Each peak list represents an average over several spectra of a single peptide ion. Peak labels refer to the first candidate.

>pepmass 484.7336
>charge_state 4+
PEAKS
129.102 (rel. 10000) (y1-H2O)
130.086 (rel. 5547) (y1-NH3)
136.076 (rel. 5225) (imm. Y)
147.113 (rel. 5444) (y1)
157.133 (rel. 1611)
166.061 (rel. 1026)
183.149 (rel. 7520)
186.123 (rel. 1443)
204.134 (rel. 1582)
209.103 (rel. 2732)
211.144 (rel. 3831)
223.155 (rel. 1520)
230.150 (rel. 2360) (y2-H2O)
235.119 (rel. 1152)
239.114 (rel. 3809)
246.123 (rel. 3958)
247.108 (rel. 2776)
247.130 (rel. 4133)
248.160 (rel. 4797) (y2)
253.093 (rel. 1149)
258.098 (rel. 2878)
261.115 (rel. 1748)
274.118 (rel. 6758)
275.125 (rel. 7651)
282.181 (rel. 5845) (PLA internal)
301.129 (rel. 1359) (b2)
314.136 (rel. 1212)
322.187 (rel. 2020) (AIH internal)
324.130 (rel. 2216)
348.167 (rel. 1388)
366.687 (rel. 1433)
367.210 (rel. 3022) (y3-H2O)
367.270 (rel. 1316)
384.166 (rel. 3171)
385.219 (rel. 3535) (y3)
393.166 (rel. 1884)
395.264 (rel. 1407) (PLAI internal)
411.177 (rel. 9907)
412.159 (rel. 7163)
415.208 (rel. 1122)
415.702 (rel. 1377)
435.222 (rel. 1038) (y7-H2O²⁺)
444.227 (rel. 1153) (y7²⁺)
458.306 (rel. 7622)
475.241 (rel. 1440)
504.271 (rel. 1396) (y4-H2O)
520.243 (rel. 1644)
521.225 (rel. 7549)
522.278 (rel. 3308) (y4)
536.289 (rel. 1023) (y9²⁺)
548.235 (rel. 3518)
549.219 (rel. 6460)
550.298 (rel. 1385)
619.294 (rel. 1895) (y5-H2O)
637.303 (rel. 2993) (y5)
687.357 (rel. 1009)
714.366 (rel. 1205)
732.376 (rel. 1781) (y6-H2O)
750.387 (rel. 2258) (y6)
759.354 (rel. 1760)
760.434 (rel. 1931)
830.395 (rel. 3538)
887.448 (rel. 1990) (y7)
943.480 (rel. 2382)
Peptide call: HYH(ph)HPLAIHLDHHTK - confident
Modified residues: phosphorylation on H3 | Molecular formula: C85H123N28O23P | Theoretical neutral mass: 1934.9053 Da | Matched intensity: 35% | Bonds covered: 9 of 14 | Order not shown by the fragments: H1-Y2, H3-L6, A7-I8

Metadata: Organism of origin: Escherichia coli. Fragmentation mode: HCD.